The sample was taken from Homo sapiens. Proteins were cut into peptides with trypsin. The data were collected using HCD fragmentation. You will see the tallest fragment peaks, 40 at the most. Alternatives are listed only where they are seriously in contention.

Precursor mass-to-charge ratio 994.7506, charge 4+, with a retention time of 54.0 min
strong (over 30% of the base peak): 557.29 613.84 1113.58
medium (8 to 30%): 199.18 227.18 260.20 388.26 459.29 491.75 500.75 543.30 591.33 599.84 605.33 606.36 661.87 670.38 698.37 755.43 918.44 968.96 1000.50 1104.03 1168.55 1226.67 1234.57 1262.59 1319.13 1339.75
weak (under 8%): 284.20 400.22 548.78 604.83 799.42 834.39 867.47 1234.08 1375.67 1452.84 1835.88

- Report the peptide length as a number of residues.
  Residue count: 35.

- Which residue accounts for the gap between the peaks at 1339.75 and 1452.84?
  The gap comes to 113.09. The residue that fits is leucine or isoleucine (L/I), residue mass 113.08.

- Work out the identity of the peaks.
  199.18 = internal LL-CO, 227.18 = internal LL, 260.20 = y2, 284.20 = internal LIG, 388.26 = y3, 400.22 = internal GQLT, 459.29 = y4, 491.75 = b9-H2O 2+, 500.75 = b9 2+, 548.78 = b10-NH3 2+, 557.29 = b10 2+, 604.83 = b11-H2O 2+, 605.33 = b11-NH3 2+, 606.36 = y5, 613.84 = b11 2+, 661.87 = b12-NH3 2+, 670.38 = b12 2+, 698.37 = b6, 755.43 = b14 2+, 799.42 = b7, 834.39 = y13 2+, 867.47 = y7, 918.44 = y15 2+, 968.96 = y16 2+, 1000.50 = b9, 1104.03 = y19 2+, 1113.58 = b10, 1168.55 = y20 2+, 1226.67 = b11, 1234.08 = y21 2+, 1234.57 = y21 2+ isotope, 1262.59 = y22 2+, 1319.13 = y23 2+, 1339.75 = b12, 1375.67 = y24 2+, 1452.84 = b13, 1835.88 = y15

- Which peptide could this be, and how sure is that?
  RGWGQLTSNLLLIGMEGNVTPAHYDEQQNFFAQIK
Confidence: very high

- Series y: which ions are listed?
  y2, y3, y4, y5, y7, y13, y15, y16, y19, y20, y21, y22, y23 and y24.

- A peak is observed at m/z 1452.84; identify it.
  The peak at m/z 1452.84 is b13: the first 13 residues (RGWGQLTSNLLLI), charge 1+.

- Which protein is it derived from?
  Hypoxia-inducible factor 1-alpha inhibitor (HIF1AN, Q9NWT6), residues 177 to 211.